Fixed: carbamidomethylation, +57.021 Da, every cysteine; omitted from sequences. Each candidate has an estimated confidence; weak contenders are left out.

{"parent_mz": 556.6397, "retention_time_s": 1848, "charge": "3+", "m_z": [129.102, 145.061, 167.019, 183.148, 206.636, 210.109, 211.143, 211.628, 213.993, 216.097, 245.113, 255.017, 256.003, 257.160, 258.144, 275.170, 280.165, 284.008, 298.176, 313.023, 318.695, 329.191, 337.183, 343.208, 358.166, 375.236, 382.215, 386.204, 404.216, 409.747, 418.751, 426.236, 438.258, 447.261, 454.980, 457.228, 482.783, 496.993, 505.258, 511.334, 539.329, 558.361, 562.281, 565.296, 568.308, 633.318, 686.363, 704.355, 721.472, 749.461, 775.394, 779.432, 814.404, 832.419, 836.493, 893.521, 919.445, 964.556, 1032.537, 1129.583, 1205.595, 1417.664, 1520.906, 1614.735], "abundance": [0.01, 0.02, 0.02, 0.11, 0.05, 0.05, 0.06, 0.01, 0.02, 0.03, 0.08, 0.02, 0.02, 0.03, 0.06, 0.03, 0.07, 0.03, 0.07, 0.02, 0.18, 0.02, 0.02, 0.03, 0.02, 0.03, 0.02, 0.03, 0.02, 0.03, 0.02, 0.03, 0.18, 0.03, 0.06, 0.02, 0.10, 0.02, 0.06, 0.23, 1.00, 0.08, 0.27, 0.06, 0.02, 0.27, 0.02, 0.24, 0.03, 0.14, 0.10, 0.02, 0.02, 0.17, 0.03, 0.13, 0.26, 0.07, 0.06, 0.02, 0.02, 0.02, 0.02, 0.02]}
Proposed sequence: RVSPVPLSGAAAGTEQK
Chance of being right: 99%
PTMs: none
Cleavages seen: 12 of 16
Taxon: Homo sapiens
Neutral mass: 1666.897 Da
Order taken from the database: R1-S3, P4-V5, Q16-K17
Annotated peaks: 275.170 -> y2, 404.216 -> y3, 505.258 -> y4, 562.281 -> y5, 633.318 -> y6, 704.355 -> y7, 775.394 -> y8, 832.419 -> y9, 919.445 -> y10, 1032.537 -> y11, 1129.583 -> y12, 565.296 -> y12(2+), 343.208 -> b3, 539.329 -> b5, 318.695 -> b6(2+), 749.461 -> b7, 375.236 -> b7(2+), 836.493 -> b8, 418.751 -> b8(2+), 893.521 -> b9, 447.261 -> b9(2+), 964.556 -> b10, 482.783 -> b10(2+), 129.102 -> y1-H2O, 257.160 -> y2-H2O, 258.144 -> y2-NH3, 386.204 -> y3-H2O, 814.404 -> y9-H2O, 211.628 -> b4-H2O(2+), 409.747 -> b8-H2O(2+), 438.258 -> b9-H2O(2+), 511.334 -> a5, 721.472 -> a7, 145.061 -> internal SG, 183.148 -> internal PL-CO, 211.143 -> internal PL, 216.097 -> internal SGA, 280.165 -> internal PLS-H2O, 298.176 -> internal PLS, 426.236 -> internal PLSGA

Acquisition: The sample was obtained from Homo sapiens. Spectra were acquired by HCD fragmentation.